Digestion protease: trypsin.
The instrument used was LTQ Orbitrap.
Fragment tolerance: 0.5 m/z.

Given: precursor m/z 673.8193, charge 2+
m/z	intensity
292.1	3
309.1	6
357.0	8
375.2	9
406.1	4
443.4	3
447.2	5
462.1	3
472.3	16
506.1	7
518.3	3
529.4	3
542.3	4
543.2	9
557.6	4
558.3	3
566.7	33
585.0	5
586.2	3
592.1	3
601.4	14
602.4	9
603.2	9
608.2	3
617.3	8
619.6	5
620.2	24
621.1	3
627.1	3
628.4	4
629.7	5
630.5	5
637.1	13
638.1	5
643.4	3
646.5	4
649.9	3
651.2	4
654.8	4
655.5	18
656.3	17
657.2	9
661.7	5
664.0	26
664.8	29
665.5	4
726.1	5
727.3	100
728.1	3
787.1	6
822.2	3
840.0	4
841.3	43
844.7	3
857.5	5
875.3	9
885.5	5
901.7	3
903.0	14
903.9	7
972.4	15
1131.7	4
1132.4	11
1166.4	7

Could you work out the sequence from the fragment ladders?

The uncharged mass of the precursor at m/z 673.8193 (2+) is 1345.624 Da.

y series read C-terminus first; origin at water plus a proton (19.018):
y(n) 309.1: +290.1 = a gap of unknown composition
y(n) 472.3: +163.2 = Y
y(n) 543.2: +70.9 = A
y(n) 727.3: +184.1 = a gap, perhaps A + L/I, or P + S
y(n) 841.3: +114.0 = N
y(n) 972.4: +131.1 = M
y(n) 1132.4: +160.0 = C(+57.02)
From the end of the y ladder to the whole peptide (MH+): 214.2 = a gap, perhaps D + V, or L/I + T

b series (read from the N-terminus; start 1.007, a proton):
b(n) 375.2: +374.2 = a gap of unknown composition
b(n) 506.1: +130.9 = M
b(n) 620.2: +114.1 = N
b(n) 875.3: +255.1 = a gap, perhaps R + V
b(n) 1166.4: +291.1 = a gap, perhaps C(+57.02) + M, or K/Q + Y
Subtract the last b ion from the whole peptide (MH+, less water): 162.2 = a gap of unknown composition

Joining the ladders at b 1166.4 and y 309.1: 127.9 = K/Q

The steps fix {214.2}C[+57.0215]MN{184.1}AY(K/Q){162.2}, where a mass stands for residues that they leave open.

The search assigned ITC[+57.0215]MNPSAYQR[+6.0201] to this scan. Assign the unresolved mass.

214.2 = IT (calculated 214.132)
184.1 = PS (calculated 184.085)
162.2 = R[+6.0201] (calculated 162.121)
Calculated mass 1345.621 Da; observed 1345.624 Da.

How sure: 0.99
What each peak is:
y2: 309.1
y3: 472.3
y4: 543.2
y6: 727.3
y7: 841.3
y8: 972.4
y9: 1132.4
y9 2+: 566.7
y10 2+: 617.3
b3: 375.2
b4: 506.1
b5: 620.2
b8: 875.3
b10: 1166.4
y2-NH3: 292.1
b3-H2O: 357.0
b5-NH3: 603.2
a5: 592.1
precursor-H2O 2+: 664.8
b5 iso1: 621.1